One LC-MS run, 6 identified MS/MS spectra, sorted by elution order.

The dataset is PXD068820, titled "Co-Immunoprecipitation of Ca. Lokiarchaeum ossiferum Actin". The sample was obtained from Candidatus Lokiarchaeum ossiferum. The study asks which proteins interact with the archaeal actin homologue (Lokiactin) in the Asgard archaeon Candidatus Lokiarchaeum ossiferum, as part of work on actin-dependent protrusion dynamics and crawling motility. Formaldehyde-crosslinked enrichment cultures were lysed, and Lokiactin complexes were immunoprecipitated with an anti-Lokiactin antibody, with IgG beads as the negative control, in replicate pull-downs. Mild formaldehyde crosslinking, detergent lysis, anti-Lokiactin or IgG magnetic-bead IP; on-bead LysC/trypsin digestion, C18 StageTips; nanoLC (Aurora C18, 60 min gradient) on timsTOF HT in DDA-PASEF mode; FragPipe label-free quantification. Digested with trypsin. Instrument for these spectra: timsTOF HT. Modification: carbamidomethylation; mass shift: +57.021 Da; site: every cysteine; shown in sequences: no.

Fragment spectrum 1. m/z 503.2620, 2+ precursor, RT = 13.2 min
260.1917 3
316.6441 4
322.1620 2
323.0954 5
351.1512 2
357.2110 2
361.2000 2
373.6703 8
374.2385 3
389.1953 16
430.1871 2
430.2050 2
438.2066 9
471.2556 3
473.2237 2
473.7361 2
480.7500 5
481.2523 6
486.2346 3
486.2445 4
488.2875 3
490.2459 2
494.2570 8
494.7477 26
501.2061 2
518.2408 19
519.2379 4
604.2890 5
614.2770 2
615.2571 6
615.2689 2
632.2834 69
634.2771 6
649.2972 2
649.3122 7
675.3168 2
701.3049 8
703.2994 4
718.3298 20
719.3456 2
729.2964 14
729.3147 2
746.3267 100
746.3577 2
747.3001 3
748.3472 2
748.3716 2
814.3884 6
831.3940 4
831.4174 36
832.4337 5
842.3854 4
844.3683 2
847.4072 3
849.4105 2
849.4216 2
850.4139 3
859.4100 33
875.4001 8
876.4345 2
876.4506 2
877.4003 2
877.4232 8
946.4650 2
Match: RTMENNLK
Certainty: near certain
Competing matches: none found
Calculated monoisotopic mass: 1004.5073 Da
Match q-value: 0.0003
From protein: Dihydromethanophenazine:CoB--CoM heterodisulfide reductase subunit D (NEF87_004857, A0ABY6HYH4)
Stretches of unproven order: none
Labelled peaks:
260.1917 3 y2
316.6441 4 b5++
322.1620 2 ?
323.0954 5 ?
351.1512 2 ?
357.2110 2 y3-NH3
361.2000 2 a3
373.6703 8 b6++
374.2385 3 y3
389.1953 16 b3
430.1871 2 ?
430.2050 2 b7++
438.2066 9 ?
471.2556 3 y4-NH3
473.2237 2 ?
473.7361 2 ?
480.7500 5 ?
481.2523 6 ?
486.2346 3 ?
486.2445 4 ?
488.2875 3 y4
490.2459 2 a4
494.2570 8 parent-H2O++
494.7477 26 parent-NH3++
501.2061 2 b4-NH3
518.2408 19 b4
519.2379 4 ?
604.2890 5 a5
614.2770 2 b5-H2O
615.2571 6 b5-NH3
615.2689 2 ?
632.2834 69 b5
634.2771 6 ?
649.2972 2 ?
649.3122 7 ?
675.3168 2 ?
701.3049 8 ?
703.2994 4 ?
718.3298 20 a6
719.3456 2 ?
729.2964 14 b6-NH3
729.3147 2 ?
746.3267 100 b6
746.3577 2 ?
747.3001 3 ?
748.3472 2 ?
748.3716 2 y6
814.3884 6 ?
831.3940 4 y7-H2O
831.4174 36 a7
832.4337 5 ?
842.3854 4 b7-NH3
844.3683 2 ?
847.4072 3 ?
849.4105 2 y7
849.4216 2 ?
850.4139 3 ?
859.4100 33 b7
875.4001 8 ?
876.4345 2 ?
876.4506 2 ?
877.4003 2 ?
877.4232 8 ?
946.4650 2 ?

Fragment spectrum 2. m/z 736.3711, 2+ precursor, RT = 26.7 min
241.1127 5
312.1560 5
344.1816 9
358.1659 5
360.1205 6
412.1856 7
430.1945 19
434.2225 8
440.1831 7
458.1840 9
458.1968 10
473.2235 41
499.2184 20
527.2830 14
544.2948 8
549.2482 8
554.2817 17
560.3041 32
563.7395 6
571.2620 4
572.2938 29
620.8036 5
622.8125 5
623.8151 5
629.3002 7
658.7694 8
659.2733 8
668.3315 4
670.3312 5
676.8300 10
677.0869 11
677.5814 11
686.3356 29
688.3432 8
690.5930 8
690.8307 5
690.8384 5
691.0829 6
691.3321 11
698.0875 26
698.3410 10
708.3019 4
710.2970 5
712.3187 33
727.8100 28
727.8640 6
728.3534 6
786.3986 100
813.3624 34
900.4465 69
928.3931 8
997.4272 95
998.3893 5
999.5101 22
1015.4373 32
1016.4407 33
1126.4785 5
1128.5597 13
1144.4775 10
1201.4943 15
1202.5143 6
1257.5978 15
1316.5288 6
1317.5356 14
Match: TLEEVNPEPASSAK
Certainty: very likely
Competing matches: none found
Calculated monoisotopic mass: 1470.7202 Da
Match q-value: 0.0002
From protein: Uncharacterized protein (NEF87_004036, A0ABY6HWJ0)
Stretches of unproven order: T1-L2, P7-E8, P9-K14
Labelled peaks:
241.1127 5 ?
312.1560 5 ?
344.1816 9 b3
358.1659 5 ?
360.1205 6 ?
412.1856 7 ?
430.1945 19 ?
434.2225 8 ?
440.1831 7 ?
458.1840 9 ?
458.1968 10 ?
473.2235 41 b4
499.2184 20 ?
527.2830 14 ?
544.2948 8 a5
549.2482 8 ?
554.2817 17 b5-H2O
560.3041 32 y6
563.7395 6 ?
571.2620 4 ?
572.2938 29 b5
620.8036 5 ?
622.8125 5 ?
623.8151 5 ?
629.3002 7 y12++
658.7694 8 ?
659.2733 8 ?
668.3315 4 b6-H2O
670.3312 5 ?
676.8300 10 ?
677.0869 11 ?
677.5814 11 ?
686.3356 29 b6
688.3432 8 ?
690.5930 8 ?
690.8307 5 ?
690.8384 5 ?
691.0829 6 ?
691.3321 11 ?
698.0875 26 ?
698.3410 10 ?
708.3019 4 ?
710.2970 5 ?
712.3187 33 ?
727.8100 28 ?
727.8640 6 ?
728.3534 6 ?
786.3986 100 y8
813.3624 34 ?
900.4465 69 y9
928.3931 8 ?
997.4272 95 ?
998.3893 5 ?
999.5101 22 y10
1015.4373 32 ?
1016.4407 33 ?
1126.4785 5 ?
1128.5597 13 y11
1144.4775 10 ?
1201.4943 15 ?
1202.5143 6 ?
1257.5978 15 y12
1316.5288 6 ?
1317.5356 14 ?

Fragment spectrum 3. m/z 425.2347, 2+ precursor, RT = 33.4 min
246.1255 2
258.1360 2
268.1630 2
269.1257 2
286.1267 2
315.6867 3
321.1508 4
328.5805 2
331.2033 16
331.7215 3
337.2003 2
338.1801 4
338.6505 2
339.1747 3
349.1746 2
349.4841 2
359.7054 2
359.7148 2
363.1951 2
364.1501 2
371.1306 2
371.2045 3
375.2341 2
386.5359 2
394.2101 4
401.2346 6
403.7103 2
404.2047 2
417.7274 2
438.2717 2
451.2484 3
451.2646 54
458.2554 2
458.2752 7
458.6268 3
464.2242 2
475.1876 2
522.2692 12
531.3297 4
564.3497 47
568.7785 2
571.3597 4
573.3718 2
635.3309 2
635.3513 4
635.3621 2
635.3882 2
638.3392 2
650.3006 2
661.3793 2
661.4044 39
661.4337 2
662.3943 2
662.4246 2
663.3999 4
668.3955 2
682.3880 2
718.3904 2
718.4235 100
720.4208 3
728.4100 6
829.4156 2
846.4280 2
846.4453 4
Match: MGPIIYR
Certainty: near certain
Competing matches: none found
Calculated monoisotopic mass: 848.4578 Da
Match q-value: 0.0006
From protein: Gelsolin-like domain-containing protein (NEF87_002567, A0ABY6HV93)
Stretches of unproven order: Y6-R7
Labelled peaks:
246.1255 2 ?
258.1360 2 ?
268.1630 2 GPI internal
269.1257 2 ?
286.1267 2 b3
315.6867 3 ?
321.1508 4 y2-NH3
328.5805 2 ?
331.2033 16 y5++
331.7215 3 ?
337.2003 2 ?
338.1801 4 y2
338.6505 2 ?
339.1747 3 ?
349.1746 2 ?
349.4841 2 ?
359.7054 2 ?
359.7148 2 y6++
363.1951 2 ?
364.1501 2 ?
371.1306 2 ?
371.2045 3 ?
375.2341 2 ?
386.5359 2 ?
394.2101 4 ?
401.2346 6 ?
403.7103 2 ?
404.2047 2 ?
417.7274 2 ?
438.2717 2 ?
451.2484 3 ?
451.2646 54 y3
458.2554 2 ?
458.2752 7 ?
458.6268 3 ?
464.2242 2 ?
475.1876 2 ?
522.2692 12 ?
531.3297 4 ?
564.3497 47 y4
568.7785 2 ?
571.3597 4 ?
573.3718 2 ?
635.3309 2 ?
635.3513 4 ?
635.3621 2 ?
635.3882 2 ?
638.3392 2 ?
650.3006 2 ?
661.3793 2 ?
661.4044 39 y5
661.4337 2 ?
662.3943 2 ?
662.4246 2 ?
663.3999 4 ?
668.3955 2 ?
682.3880 2 ?
718.3904 2 ?
718.4235 100 y6
720.4208 3 ?
728.4100 6 ?
829.4156 2 ?
846.4280 2 ?
846.4453 4 ?

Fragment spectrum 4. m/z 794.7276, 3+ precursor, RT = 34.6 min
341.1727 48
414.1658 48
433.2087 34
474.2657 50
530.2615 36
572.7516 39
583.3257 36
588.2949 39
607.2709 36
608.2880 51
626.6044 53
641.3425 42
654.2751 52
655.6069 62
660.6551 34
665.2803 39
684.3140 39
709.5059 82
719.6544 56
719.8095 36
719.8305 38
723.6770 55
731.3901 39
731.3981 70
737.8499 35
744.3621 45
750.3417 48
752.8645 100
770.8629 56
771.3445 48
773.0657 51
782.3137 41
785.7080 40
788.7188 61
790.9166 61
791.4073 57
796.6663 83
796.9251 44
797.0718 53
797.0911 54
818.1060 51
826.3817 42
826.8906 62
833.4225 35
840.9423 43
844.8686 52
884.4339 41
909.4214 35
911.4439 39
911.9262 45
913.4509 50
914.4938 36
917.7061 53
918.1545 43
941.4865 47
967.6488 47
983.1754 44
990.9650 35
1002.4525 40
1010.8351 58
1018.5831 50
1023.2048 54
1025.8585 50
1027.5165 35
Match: IHKGETPDPM[Oxidation]DEATLAVSAAQGK
Certainty: very likely
Competing matches: none found
Calculated monoisotopic mass: 2381.1533 Da
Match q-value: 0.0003
From protein: Crotonobetainyl-CoA reductase (NEF87_003131, A0ABY6HW85)
Stretches of unproven order: I1-K3, G4-E5, T6-D8, P9-L15, A16-V17, A19-K23
Labelled peaks:
341.1727 48 ?
414.1658 48 ?
433.2087 34 ?
474.2657 50 y5
530.2615 36 ?
572.7516 39 ?
583.3257 36 ?
588.2949 39 ?
607.2709 36 ?
608.2880 51 ?
626.6044 53 ?
641.3425 42 ?
654.2751 52 ?
655.6069 62 ?
660.6551 34 ?
665.2803 39 ?
684.3140 39 ?
709.5059 82 ?
719.6544 56 ?
719.8095 36 ?
719.8305 38 ?
723.6770 55 ?
731.3901 39 ?
731.3981 70 y8
737.8499 35 ?
744.3621 45 y15-NH3++
750.3417 48 ?
752.8645 100 y15++
770.8629 56 ?
771.3445 48 ?
773.0657 51 ?
782.3137 41 ?
785.7080 40 ?
788.7188 61 parent-H2O+++
790.9166 61 ?
791.4073 57 ?
796.6663 83 ?
796.9251 44 ?
797.0718 53 ?
797.0911 54 ?
818.1060 51 ?
826.3817 42 b15++
826.8906 62 b15++ 13C
833.4225 35 ?
840.9423 43 ?
844.8686 52 ?
884.4339 41 ?
909.4214 35 y18++
911.4439 39 b17++
911.9262 45 ?
913.4509 50 ?
914.4938 36 ?
917.7061 53 ?
918.1545 43 ?
941.4865 47 ?
967.6488 47 ?
983.1754 44 ?
990.9650 35 ?
1002.4525 40 y20++
1010.8351 58 ?
1018.5831 50 ?
1023.2048 54 ?
1025.8585 50 ?
1027.5165 35 ?

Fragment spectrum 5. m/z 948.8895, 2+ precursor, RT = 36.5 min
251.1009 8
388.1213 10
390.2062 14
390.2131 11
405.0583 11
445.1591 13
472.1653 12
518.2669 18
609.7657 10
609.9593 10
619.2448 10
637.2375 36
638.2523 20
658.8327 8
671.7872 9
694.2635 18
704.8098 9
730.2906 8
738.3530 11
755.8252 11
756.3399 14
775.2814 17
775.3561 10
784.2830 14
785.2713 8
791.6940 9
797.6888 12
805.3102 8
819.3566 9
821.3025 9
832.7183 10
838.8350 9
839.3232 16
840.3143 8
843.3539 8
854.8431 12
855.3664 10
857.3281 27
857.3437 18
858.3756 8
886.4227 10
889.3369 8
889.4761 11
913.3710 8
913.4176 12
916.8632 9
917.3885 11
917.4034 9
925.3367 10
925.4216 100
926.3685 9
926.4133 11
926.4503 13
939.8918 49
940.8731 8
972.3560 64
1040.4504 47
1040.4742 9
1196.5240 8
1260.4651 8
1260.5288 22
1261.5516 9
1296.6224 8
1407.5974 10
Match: STADDFGYDPYM[Oxidation]QGTGR
Certainty: near certain
Competing matches: none found
Calculated monoisotopic mass: 1895.7632 Da
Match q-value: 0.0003
From protein: Peptidase S8/S53 domain-containing protein (NEF87_001474, A0ABY6HNV3)
Stretches of unproven order: S1-T2, A3-D5, P10-M12, G14-R17
Labelled peaks:
251.1009 8 ?
388.1213 10 ?
390.2062 14 y4
390.2131 11 ?
405.0583 11 ?
445.1591 13 ?
472.1653 12 b5-H2O
518.2669 18 y5
609.7657 10 ?
609.9593 10 ?
619.2448 10 b6-H2O
637.2375 36 b6
638.2523 20 ?
658.8327 8 ?
671.7872 9 ?
694.2635 18 b7
704.8098 9 ?
730.2906 8 ?
738.3530 11 ?
755.8252 11 ?
756.3399 14 ?
775.2814 17 ?
775.3561 10 ?
784.2830 14 ?
785.2713 8 ?
791.6940 9 ?
797.6888 12 ?
805.3102 8 ?
819.3566 9 ?
821.3025 9 ?
832.7183 10 ?
838.8350 9 ?
839.3232 16 b8-H2O
840.3143 8 ?
843.3539 8 ?
854.8431 12 y15++
855.3664 10 ?
857.3281 27 b8
857.3437 18 ?
858.3756 8 ?
886.4227 10 ?
889.3369 8 ?
889.4761 11 ?
913.3710 8 ?
913.4176 12 ?
916.8632 9 ?
917.3885 11 ?
917.4034 9 ?
925.3367 10 ?
925.4216 100 y8
926.3685 9 ?
926.4133 11 ?
926.4503 13 ?
939.8918 49 parent-H2O++
940.8731 8 ?
972.3560 64 b9
1040.4504 47 y9
1040.4742 9 ?
1196.5240 8 y11-CH4SO
1260.4651 8 ?
1260.5288 22 y11
1261.5516 9 ?
1296.6224 8 ?
1407.5974 10 y12

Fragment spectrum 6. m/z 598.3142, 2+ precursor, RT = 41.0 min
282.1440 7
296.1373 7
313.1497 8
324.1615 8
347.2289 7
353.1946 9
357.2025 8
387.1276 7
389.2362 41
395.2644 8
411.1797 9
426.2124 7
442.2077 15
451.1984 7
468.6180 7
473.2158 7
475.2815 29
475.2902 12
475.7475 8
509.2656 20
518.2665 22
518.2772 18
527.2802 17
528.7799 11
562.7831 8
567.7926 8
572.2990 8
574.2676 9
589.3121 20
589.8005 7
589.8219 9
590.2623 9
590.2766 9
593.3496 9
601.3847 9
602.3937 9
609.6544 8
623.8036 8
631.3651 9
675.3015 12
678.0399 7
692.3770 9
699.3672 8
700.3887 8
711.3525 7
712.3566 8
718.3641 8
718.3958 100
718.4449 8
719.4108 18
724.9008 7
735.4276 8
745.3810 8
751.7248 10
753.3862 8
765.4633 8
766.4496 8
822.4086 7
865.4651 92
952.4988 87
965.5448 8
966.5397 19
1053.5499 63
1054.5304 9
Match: AATSFSELEIK
Certainty: near certain
Competing matches: none found
Calculated monoisotopic mass: 1194.6132 Da
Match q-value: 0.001
From protein: Acyltransferase (NEF87_000964, A0ABY6HMD7)
Stretches of unproven order: E7-L8, E9-K11
Labelled peaks:
282.1440 7 ?
296.1373 7 ?
313.1497 8 b4-H2O
324.1615 8 ?
347.2289 7 ?
353.1946 9 ?
357.2025 8 ?
387.1276 7 ?
389.2362 41 y3
395.2644 8 ?
411.1797 9 ?
426.2124 7 ?
442.2077 15 ?
451.1984 7 ?
468.6180 7 ?
473.2158 7 ?
475.2815 29 ?
475.2902 12 ?
475.7475 8 ?
509.2656 20 ?
518.2665 22 y9-H2O++
518.2772 18 ?
527.2802 17 y9++
528.7799 11 ?
562.7831 8 ?
567.7926 8 ?
572.2990 8 ?
574.2676 9 ?
589.3121 20 parent-H2O++
589.8005 7 parent-NH3++
589.8219 9 ?
590.2623 9 ?
590.2766 9 ?
593.3496 9 ?
601.3847 9 ?
602.3937 9 ?
609.6544 8 ?
623.8036 8 ?
631.3651 9 y5
675.3015 12 ?
678.0399 7 ?
692.3770 9 ?
699.3672 8 ?
700.3887 8 y6-H2O
711.3525 7 ?
712.3566 8 ?
718.3641 8 ?
718.3958 100 y6
718.4449 8 ?
719.4108 18 ?
724.9008 7 ?
735.4276 8 ?
745.3810 8 ?
751.7248 10 ?
753.3862 8 ?
765.4633 8 ?
766.4496 8 ?
822.4086 7 ?
865.4651 92 y7
952.4988 87 y8
965.5448 8 ?
966.5397 19 ?
1053.5499 63 y9
1054.5304 9 ?